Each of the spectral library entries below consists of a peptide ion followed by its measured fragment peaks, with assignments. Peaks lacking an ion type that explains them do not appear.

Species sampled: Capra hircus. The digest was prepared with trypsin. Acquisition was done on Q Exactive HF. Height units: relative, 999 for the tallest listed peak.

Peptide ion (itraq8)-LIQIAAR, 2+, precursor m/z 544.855
<peaks>
    101.0709:287 imm Q
    112.0868:146 imm R-NH3
    158.0925:279 y1-NH3
    175.1189:999 y1
    214.1550:113 int IQ-CO
    229.1295:210 y2-NH3
    242.1500:379 int IQ
    300.1664:235 y3-NH3
    317.1935:220 y3
    355.2336:431 int IQI
    413.2496:114 y4-NH3
    418.2925:882 b1
    430.2774:219 y4
    531.3759:451 b2
    541.3121:152 y5-NH3
    558.3357:508 y5
    659.4355:619 b3
    671.4197:841 y6
    772.5205:146 b4
</peaks>
Match confidence: 98%

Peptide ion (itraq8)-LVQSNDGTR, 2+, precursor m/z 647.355
<peaks>
    101.0715:58 imm Q
    112.0870:58 imm R-NH3
    158.0925:97 y1-NH3
    175.1193:367 y1
    316.1622:68 y3-NH3
    333.1884:999 y3
    390.2977:80 a1
    418.2930:509 b1
    431.1880:53 y4-NH3
    517.3655:127 b2
    545.2265:52 y5-NH3
    645.4202:74 b3
    649.2879:129 y6
    759.3361:47 y7-H2O
    760.3215:82 y7-NH3
    777.3492:183 y7
    876.4164:390 y8
    961.5229:68 b6
</peaks>
Match confidence: 99%